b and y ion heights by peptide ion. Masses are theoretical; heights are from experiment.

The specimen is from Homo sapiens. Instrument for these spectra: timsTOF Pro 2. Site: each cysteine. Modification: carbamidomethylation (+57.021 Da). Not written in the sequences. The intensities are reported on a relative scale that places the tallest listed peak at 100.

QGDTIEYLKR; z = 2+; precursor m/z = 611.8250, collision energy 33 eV
303.21: 77.3 <y2>
416.30: 74.2 <y3>
579.36: 74.2 <y4>
708.40: 100.0 <y5>
821.49: 63.6 <y6>
922.54: 84.9 <y7>
1037.56: 80.3 <y8>
1094.58: 54.5 <y9>

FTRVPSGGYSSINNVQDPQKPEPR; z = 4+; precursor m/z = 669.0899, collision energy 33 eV
272.17: 92.3 <y2>
405.22: 73.1 <b3>
483.25: 69.2 <b9^2>
498.27: 100.0 <y4>
504.29: 40.4 <b4>
526.76: 94.2 <b10^2>
547.78: 57.7 <y9^2>
654.34: 53.9 <y11^2>
688.38: 35.6 <b6>
711.36: 66.4 <y12^2>
745.40: 48.1 <b7>
767.90: 97.1 <y13^2>
802.42: 50.0 <b8>
811.42: 75.0 <y14^2>
851.47: 80.8 <y7>
854.93: 56.7 <y15^2>
965.48: 78.9 <b9>
966.50: 21.2 <y8>
1094.56: 9.6 <y9>
1139.55: 27.9 <b11>

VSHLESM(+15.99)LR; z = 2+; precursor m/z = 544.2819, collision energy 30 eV
324.17: 100.0 <b3>
435.24: 70.9 <y3>
522.27: 51.1 <y4>
651.31: 36.9 <y5>
764.40: 53.2 <y6>
901.46: 31.9 <y7>

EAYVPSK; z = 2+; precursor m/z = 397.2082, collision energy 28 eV
234.14: 12.2 <y2>
331.20: 100.0 <y3>
364.15: 4.6 <b3>
430.27: 11.8 <y4>
463.22: 6.6 <b4>
593.33: 11.9 <y5>
664.37: 8.1 <y6>

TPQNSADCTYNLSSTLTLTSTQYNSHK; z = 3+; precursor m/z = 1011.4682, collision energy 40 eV
441.21: 50.5 <b4>
528.24: 44.8 <b5>
533.25: 52.3 <y9^2>
599.28: 43.0 <b6>
640.32: 84.1 <y11^2>
648.31: 52.3 <y5>
714.31: 35.5 <b7>
747.38: 56.1 <y13^2>
776.37: 84.1 <y6>
834.42: 38.3 <y15^2>
877.42: 100.0 <y7>
964.45: 21.5 <y8>
975.38: 61.7 <b9>
1065.50: 40.2 <y9>
1138.45: 18.7 <b10>
1178.58: 84.1 <y10>
1217.56: 72.0 <y21^2>
1253.08: 45.8 <y22^2>
1279.63: 58.9 <y11>
1365.57: 44.8 <b12>
1392.71: 24.3 <y12>

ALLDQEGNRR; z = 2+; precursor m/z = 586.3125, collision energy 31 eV
502.28: 56.3 <y4>
631.33: 43.7 <y5>
874.41: 100.0 <y7>
987.50: 23.8 <y8>
997.51: 31.5 <b9>